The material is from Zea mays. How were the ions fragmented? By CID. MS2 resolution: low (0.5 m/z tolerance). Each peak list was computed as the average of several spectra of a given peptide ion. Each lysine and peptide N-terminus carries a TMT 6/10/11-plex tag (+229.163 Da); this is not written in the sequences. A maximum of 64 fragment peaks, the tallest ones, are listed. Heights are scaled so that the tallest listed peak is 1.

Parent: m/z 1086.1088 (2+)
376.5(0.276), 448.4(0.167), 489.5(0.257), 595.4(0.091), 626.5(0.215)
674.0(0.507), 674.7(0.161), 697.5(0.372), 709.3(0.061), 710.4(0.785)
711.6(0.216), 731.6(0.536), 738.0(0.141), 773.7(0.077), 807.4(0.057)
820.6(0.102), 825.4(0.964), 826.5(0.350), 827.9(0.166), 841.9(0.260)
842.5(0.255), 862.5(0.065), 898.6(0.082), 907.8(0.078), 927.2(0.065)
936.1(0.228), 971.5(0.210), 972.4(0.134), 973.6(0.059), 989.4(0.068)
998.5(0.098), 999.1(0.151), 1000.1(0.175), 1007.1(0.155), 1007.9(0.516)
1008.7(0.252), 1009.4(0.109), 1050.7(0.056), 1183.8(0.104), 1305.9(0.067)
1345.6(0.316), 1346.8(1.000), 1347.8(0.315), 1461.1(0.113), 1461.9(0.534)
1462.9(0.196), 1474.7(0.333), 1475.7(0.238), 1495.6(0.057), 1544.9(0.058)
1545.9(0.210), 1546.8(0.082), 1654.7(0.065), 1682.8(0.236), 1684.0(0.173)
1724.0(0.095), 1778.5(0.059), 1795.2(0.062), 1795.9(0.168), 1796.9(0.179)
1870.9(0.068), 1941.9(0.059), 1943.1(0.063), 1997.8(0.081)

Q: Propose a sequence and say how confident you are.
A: AFFDDYKEAHLK (confident, 99%)

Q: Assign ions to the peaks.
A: 1346.8 (y7); 825.4 (b5); 710.4 (b4); 731.6 (y8^2); 1461.9 (y8); 674.0 (y7^2); 697.5 (y4); 1474.7 (b8); 1345.6 (b7); 1347.8 (y7 iso1); 376.5 (y1); 841.9 (b10^2); 489.5 (y2); 1475.7 (b8 iso1); 1682.8 (b10); 936.1 (y11^2); 711.6 (b4 iso1); 626.5 (y3); 1545.9 (b9); 1462.9 (y8 iso1); 1796.9 (b11 iso1); 1795.9 (b11); 448.4 (b2); 738.0 (b8^2); 1183.8 (y6); 1724.0 (y10); 595.4 (b3); 1546.8 (b9 iso1); 898.6 (b11^2); 773.7 (b9^2); 1870.9 (y11); 862.5 (y10^2); 927.2 (y11-H2O^2); 807.4 (b5-H2O)

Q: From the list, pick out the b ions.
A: b2, b3, b4, b5, b7, b8, b9, b10 and b11.

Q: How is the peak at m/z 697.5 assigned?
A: The ion observed at m/z 697.5 is y4. It represents the last 4 residues (AHLK), charge 1+.

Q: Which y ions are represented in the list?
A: y1, y2, y3, y4, y6, y7, y8, y10 and y11.